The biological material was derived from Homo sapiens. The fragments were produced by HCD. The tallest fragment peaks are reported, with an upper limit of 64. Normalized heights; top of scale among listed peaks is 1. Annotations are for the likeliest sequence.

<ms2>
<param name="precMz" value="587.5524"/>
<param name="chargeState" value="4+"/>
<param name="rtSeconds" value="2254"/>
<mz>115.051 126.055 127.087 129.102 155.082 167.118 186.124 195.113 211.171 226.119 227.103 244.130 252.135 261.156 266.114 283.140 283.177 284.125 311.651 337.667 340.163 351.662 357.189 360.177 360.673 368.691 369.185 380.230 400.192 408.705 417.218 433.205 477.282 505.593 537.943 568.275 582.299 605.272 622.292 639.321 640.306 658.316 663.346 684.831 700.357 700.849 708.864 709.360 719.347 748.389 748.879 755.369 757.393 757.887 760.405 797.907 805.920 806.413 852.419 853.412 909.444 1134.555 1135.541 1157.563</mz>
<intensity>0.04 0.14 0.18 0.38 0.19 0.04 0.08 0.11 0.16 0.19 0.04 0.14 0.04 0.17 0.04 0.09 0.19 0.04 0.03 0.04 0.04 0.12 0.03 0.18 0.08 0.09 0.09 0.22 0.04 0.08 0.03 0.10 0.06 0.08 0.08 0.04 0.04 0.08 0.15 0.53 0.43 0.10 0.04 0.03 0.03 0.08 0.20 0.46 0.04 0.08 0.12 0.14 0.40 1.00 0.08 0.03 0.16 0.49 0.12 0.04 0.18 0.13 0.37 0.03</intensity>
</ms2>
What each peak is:
115.05 b2
127.09 int. GP-CO
129.10 y1-H2O
155.08 int. GP
167.12 int. PP-CO
186.12 int. GK
195.11 int. PP
226.12 int. PQ
227.10 int. PQ[+0.9840]
244.13 y2-NH3
252.14 int. GPP
261.16 y2
283.14 b6-NH3^2
283.18 int. PGK
284.13 int. PQ[+0.9840]G
311.65 b7-NH3^2
340.16 b4-NH3
357.19 b4
360.18 b8-NH3^2
368.69 b8^2
369.19 y7-H2O^2
380.23 int. PPGK
408.71 b9-NH3^2
417.22 b9^2
433.21 y4
477.28 int. PPPGK
505.59 y15^3
537.94 y16^3
568.28 y11^2
582.30 b6
622.29 b7-NH3
639.32 b7
640.31 y6-H2O
658.32 y6
700.36 y14-H2O^2
700.85 y14-NH3^2
709.36 y14^2
719.35 b8-NH3
748.39 b16^2
748.88 y15-H2O^2
755.37 y7
757.89 y15^2
806.41 y16^2
852.42 y8
909.44 y9
1135.54 y11
ID: GGNKPQGPPPPGKPQ[+0.9840]GPPPQGDNK - confident
Molecular formula: C102H159N31O33
Precursor mass error: +3.8 ppm
Species: Homo sapiens
Precursor neutral mass: 2346.180 Da